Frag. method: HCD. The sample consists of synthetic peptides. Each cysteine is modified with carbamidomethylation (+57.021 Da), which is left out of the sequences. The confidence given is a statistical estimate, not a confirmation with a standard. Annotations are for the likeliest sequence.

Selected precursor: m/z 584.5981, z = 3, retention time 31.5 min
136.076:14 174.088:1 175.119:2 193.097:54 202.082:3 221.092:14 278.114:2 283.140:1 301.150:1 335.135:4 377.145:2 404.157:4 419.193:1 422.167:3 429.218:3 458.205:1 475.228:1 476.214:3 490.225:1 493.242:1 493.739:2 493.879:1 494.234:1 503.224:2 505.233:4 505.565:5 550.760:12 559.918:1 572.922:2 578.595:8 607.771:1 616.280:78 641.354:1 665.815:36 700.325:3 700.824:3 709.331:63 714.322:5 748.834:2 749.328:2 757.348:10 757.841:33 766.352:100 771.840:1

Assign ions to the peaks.
175.119  y1 +R
641.354  y4 +RFY
429.218  y6^2 +SE
493.739  y7^2 +E
550.760  y8^2 +N
616.280  y9^2 +M
665.815  y10^2 +V
709.331  y11^2 +S
766.352  y12^2 +N
221.092  b2 +GY
335.135  b3 +N
422.167  b4 +S
607.771  y9-17^2
700.325  y11-18^2
700.824  y11-17^2
757.348  y12-18^2
757.841  y12-17^2
404.157  b4-18
503.224  b5-18
193.097  a2
578.595  p-18^3
174.088  internal NS-28
202.082  internal NS
278.114  internal YN
283.140  internal NSV-18
301.150  internal NSV
136.076  imm(Y)

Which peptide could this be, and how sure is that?
GYNSVMNESERFYR
Confidence in the match: firm

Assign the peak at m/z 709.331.
The signal at m/z 709.331 is annotated y11^2: the last 11 residues (SVMNESERFYR), charge 2+.

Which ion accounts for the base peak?
The peak at m/z 766.352 is y12^2: the last 12 residues (NSVMNESERFYR), charge 2+.

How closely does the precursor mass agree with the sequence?
Calc. m/z 584.5984, error -0.5 ppm.